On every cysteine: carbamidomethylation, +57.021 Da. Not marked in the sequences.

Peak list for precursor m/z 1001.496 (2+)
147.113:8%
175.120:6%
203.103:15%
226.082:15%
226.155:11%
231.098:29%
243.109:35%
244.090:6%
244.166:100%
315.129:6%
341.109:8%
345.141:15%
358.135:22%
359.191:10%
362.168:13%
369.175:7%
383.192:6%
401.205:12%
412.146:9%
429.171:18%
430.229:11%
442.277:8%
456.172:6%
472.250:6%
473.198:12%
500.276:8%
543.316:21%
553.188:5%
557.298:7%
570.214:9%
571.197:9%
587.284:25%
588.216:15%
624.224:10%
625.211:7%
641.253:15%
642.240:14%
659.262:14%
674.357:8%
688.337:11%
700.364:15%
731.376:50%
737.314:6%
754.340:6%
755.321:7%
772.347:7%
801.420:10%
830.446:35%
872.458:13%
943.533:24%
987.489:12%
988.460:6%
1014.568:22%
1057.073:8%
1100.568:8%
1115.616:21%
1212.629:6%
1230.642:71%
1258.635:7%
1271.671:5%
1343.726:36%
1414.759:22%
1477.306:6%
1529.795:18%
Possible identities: no peptide assigned

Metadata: Enzyme: trypsin. Data were collected on Q Exactive HF.